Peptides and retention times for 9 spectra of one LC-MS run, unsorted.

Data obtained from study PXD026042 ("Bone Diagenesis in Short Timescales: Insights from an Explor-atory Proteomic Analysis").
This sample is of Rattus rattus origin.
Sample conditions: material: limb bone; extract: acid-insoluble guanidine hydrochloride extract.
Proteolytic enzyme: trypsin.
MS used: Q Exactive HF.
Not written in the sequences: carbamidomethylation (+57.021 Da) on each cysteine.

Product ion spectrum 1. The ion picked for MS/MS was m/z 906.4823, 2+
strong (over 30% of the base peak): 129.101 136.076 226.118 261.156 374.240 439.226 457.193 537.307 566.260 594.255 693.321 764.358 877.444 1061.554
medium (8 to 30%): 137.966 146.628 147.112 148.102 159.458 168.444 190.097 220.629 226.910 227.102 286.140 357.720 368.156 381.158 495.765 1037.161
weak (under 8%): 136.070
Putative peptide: PETEHVALIAVDYLNK
Estimated confidence: 0.99
Peak annotations: 136.076: immonium Y | 129.101: y1-H2O | 261.156: y2 | 594.255: b5 | 877.444: b8 | 566.260: a5 | 693.321: b6 | 764.358: b7 | 439.226: b8++ | 374.240: y3 | 537.307: y4 | 457.193: b4 | 1061.554: b10 | 227.102: b2 | 286.140: int AVD | 495.765: b9++ | 368.156: int TEH | 147.112: y1
Eluted at 50.5 min

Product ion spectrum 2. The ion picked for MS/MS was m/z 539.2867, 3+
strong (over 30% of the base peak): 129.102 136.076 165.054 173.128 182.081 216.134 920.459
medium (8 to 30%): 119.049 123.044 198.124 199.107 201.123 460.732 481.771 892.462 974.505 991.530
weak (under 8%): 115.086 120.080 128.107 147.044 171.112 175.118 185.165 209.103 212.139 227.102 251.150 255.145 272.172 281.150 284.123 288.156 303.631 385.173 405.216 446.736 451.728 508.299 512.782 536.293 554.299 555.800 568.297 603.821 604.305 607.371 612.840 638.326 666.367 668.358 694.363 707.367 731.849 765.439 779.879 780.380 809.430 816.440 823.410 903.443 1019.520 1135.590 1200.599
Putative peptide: SISKPEGTPRGPQVY
Estimated confidence: 0.99
Peak annotations: 173.128: a2 | 136.076: immonium Y | 182.081: y1 | 201.123: b2 | 974.505: y9 | 281.150: y2 | 1200.599: y11 | 536.293: int PRGPQ | 816.440: y7 | 288.156: b3 | 668.358: b13++ | 638.326: int PEGTPR | 385.173: int PEGT | 555.800: b11++ | 284.123: int PEG
Eluted at 27.2 min

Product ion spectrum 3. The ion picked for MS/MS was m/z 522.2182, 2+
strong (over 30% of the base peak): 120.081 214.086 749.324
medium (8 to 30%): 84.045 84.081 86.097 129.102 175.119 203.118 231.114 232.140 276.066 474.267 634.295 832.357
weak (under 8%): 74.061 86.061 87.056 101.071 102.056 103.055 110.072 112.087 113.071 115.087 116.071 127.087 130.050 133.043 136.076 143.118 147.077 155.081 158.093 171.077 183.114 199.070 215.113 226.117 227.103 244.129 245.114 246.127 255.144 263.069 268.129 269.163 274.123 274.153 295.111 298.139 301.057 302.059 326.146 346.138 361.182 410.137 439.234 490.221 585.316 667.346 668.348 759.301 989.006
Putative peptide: FM(+15.99)DCLEGR
Estimated confidence: 0.99
Peak annotations: 120.081: immonium F | 749.324: y6 | 232.140: y2 | 634.295: y5 | 86.097: immonium L/I | 175.119: y1 | 832.357: y7-CH4SO | 231.114: b2-CH4SO | 474.267: y4 | 84.045: immonium E-H2O | 276.066: int DC | 361.182: y3 | 158.093: y1-NH3 | 295.111: b2 | 112.087: immonium R-NH3 | 490.221: parent-CH4SO++ | 263.069: int M(+15.99)D | 102.056: immonium E | 346.138: b3-CH4SO | 410.137: b3 | 246.127: int CL-CO | 133.043: immonium C(cam) | 215.113: y2-NH3 | 274.123: int CL
Eluted at 26.1 min

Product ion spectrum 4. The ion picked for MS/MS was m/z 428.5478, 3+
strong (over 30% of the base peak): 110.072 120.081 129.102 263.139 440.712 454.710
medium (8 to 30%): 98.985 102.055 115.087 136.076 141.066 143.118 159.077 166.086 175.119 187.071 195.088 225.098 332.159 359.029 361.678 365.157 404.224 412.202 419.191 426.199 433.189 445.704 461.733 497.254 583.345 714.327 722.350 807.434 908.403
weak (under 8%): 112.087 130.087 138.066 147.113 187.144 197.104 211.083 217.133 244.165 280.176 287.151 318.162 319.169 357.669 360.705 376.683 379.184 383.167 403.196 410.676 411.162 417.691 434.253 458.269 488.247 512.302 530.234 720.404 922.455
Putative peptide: ADSHFRHGIPF
Estimated confidence: 0.99
Peak annotations: 110.072: immonium H | 263.139: y2 | 120.081: immonium F | 454.710: b8++ | 497.254: y8-NH3++ | 426.199: b7++ | 225.098: int SH | 187.071: b2 | 908.403: b8 | 445.704: b8-H2O++ | 159.077: a2 | 166.086: y1 | 195.088: int HG | 714.327: b6 | 112.087: immonium R-NH3 | 383.167: a4 | 357.669: b6++ | 411.162: b4 | 197.104: int SH-CO
Eluted at 31.4 min

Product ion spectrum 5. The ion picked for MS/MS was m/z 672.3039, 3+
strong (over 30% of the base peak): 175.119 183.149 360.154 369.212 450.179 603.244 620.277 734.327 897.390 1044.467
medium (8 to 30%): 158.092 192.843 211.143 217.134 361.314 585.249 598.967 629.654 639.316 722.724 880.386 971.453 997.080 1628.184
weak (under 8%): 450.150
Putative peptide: PLGTPFDNEFYNGLCDR
Estimated confidence: 0.99
Peak annotations: 175.119: y1 | 620.277: y5 | 734.327: y6 | 897.390: y7 | 183.149: a2 | 369.212: b4 | 450.179: y3 | 360.154: int PFD | 603.244: y5-NH3 | 1044.467: y8 | 158.092: y1-NH3 | 211.143: b2 | 971.453: b9
Eluted at 58.5 min

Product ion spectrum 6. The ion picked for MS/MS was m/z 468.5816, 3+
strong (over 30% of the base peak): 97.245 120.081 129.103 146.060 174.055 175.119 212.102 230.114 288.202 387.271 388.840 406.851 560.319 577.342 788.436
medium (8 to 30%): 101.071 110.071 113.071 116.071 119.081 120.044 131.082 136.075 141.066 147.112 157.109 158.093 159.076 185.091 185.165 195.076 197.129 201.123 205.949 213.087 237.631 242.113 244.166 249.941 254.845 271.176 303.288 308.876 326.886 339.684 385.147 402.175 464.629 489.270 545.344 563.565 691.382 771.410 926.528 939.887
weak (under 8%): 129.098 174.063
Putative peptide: GTTQIDPNW(+3.99)VIR
Estimated confidence: 0.90
Peak annotations: 387.271: y3 | 288.202: y2 | 175.119: y1 | 577.342: y4 | 788.436: y6 | 560.319: y4-NH3 | 271.176: y2-NH3 | 131.082: a2 | 159.076: b2 | 691.382: y5 | 141.066: b2-H2O | 771.410: y6-NH3 | 402.175: int PNW(+3.99) | 158.093: y1-NH3 | 242.113: b3-H2O | 101.071: immonium Q | 157.109: y1-H2O
Eluted at 46.3 min

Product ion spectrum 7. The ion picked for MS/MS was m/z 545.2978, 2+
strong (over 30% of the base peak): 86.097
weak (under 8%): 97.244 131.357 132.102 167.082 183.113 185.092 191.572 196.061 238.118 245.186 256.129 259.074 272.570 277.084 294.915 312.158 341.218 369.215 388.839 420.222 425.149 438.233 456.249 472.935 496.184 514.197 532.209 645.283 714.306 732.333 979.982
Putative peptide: EM(+15.99)PSALSILL
Estimated confidence: 0.99
Peak annotations: 86.097: immonium L/I | 277.084: b2 | 245.186: y2 | 238.118: int PSA-H2O | 256.129: int PSA | 259.074: b2-H2O | 132.102: y1 | 369.215: int PSAL | 167.082: int PS-H2O | 714.306: b7-H2O | 514.197: b5-H2O | 532.209: b5 | 456.249: int PSALS | 185.092: int PS | 732.333: b7 | 645.283: b6
Eluted at 73.6 min

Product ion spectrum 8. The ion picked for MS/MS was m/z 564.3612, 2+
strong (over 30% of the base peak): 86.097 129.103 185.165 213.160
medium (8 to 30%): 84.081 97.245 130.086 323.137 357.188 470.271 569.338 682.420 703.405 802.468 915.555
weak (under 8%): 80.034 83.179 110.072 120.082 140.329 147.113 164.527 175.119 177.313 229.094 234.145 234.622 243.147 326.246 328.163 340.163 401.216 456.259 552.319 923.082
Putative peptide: LVLVNNKISK
Estimated confidence: 0.99
Peak annotations: 86.097: immonium L/I | 185.165: a2 | 213.160: b2 | 129.103: y1-H2O | 84.081: immonium K-NH3 | 703.405: y6 | 802.468: y7 | 915.555: y8 | 357.188: int NNK | 130.086: y1-NH3 | 470.271: int NNKI | 229.094: int NN | 147.113: y1 | 234.145: y2 | 328.163: int VNN | 456.259: int VNNK | 243.147: int NK | 326.246: b3
Eluted at 27.7 min

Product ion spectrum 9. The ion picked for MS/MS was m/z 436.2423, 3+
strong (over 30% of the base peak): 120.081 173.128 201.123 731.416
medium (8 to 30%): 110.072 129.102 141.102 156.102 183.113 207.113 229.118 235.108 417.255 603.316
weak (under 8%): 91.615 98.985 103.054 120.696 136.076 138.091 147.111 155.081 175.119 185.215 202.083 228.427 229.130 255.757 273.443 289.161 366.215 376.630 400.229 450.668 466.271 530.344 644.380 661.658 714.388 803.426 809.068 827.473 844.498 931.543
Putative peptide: DLFSISNINRK
Estimated confidence: 0.99
Peak annotations: 201.123: a2 | 120.081: immonium F | 731.416: y6 | 129.102: y1-H2O | 207.113: int FS-CO | 229.118: b2 | 235.108: int FS | 417.255: y3 | 714.388: y6-NH3 | 366.215: y6++ | 530.344: y4 | 202.083: int SN | 644.380: y5 | 844.498: y7 | 466.271: y8++ | 400.229: y3-NH3 | 931.543: y8 | 827.473: y7-NH3 | 147.111: y1
Eluted at 44.1 min